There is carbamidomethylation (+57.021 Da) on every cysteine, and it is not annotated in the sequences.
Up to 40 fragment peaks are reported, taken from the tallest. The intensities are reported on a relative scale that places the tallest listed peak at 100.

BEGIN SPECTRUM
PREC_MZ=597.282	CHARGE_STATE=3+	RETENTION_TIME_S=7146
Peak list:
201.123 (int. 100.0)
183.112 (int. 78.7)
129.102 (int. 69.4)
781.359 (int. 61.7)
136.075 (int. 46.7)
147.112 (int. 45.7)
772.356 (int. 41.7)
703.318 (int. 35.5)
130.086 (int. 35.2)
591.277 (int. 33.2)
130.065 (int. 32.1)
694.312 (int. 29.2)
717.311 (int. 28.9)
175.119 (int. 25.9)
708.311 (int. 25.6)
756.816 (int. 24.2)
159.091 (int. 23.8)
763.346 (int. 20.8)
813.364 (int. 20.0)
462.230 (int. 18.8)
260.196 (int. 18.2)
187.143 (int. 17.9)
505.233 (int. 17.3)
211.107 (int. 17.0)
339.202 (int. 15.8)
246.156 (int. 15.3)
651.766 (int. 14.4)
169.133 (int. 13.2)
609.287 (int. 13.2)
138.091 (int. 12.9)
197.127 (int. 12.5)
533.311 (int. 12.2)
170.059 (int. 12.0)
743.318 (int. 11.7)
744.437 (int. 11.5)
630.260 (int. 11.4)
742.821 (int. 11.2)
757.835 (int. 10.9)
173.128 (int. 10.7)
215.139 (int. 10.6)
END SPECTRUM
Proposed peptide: EVGVYEALKDDSWLK + a calcium ion in place of two protons (+37.947 Da) (site open) [about even]
Neutral mass: 1788.824 Da
Fragment matches:
- 129.102: y1-H2O+
- 130.086: y1-NH3+
- 136.075: immonium Y
- 147.112: y1+
- 159.091: immonium W
- 201.123: a2+
- 211.107: b2-H2O+
- 260.196: y2+
- 533.311: y4+
- 591.277: prec-H2O+++
- 694.312: y11-H2O++
- 703.318: y11++
- 756.816: b13-H2O++
- 772.356: y13-H2O++
- 781.359: y13++
- 813.364: b14-H2O++

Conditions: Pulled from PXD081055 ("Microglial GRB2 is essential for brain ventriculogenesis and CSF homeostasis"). Source species: Mus musculus. Sample details: material: whole brain; genotype: microglia-specific Grb2 knockout (Cx3cr1-Cre Grb2 fl/fl); health: hydrocephalus. The protease here was trypsin. Fragment spectra were generated by HCD and measured on Q Exactive Plus.